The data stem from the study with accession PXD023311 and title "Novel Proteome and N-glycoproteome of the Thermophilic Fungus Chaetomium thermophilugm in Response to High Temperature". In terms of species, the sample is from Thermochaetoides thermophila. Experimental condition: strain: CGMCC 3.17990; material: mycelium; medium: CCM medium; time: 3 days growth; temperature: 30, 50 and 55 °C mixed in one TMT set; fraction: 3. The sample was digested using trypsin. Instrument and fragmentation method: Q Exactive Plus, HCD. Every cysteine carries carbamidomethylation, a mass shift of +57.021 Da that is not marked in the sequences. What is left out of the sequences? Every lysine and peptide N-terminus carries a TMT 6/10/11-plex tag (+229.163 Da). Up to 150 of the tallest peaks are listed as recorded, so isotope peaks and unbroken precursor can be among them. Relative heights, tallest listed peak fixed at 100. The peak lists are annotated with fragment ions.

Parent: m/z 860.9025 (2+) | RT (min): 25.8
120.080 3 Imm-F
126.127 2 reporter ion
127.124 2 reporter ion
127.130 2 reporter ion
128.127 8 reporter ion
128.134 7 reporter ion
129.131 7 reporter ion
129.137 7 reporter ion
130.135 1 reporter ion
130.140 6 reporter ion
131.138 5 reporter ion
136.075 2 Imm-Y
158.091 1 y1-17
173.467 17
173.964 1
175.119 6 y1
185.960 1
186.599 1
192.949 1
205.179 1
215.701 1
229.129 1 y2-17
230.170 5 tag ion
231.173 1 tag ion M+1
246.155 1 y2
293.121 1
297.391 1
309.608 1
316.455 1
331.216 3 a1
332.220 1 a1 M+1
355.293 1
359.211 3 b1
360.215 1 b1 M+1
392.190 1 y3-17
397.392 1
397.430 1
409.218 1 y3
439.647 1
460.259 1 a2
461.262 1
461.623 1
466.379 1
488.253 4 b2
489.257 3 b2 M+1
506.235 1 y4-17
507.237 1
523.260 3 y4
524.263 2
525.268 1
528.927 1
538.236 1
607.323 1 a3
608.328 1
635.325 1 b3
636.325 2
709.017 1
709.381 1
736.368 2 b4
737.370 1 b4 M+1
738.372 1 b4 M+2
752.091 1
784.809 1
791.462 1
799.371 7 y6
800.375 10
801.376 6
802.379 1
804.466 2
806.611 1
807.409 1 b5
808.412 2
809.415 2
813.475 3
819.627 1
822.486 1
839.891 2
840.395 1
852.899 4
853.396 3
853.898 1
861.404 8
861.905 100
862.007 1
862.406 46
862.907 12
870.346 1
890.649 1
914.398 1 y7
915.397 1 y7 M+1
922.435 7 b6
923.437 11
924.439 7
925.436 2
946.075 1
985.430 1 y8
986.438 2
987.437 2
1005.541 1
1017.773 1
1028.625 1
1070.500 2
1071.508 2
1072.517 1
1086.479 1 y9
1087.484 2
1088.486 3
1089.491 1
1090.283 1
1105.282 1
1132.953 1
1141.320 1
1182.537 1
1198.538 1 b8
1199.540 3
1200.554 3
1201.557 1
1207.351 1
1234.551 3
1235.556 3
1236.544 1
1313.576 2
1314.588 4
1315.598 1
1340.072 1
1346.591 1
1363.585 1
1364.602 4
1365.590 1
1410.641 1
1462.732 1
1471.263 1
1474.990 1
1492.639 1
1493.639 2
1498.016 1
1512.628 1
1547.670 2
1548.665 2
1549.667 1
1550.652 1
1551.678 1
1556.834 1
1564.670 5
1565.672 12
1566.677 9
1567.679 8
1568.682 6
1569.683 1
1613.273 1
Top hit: EEFTADFENYAR - 0.99
Mods: only the fixed ones
Formula: C74[13C]4H110N17[15N]O26
Calculated mass: 1719.7943 Da
Mass error: -2.2 ppm
Bonds covered: 10 of 11
Protein's organism: Chaetomium thermophilum
Residues the ladder does not order: F7-E8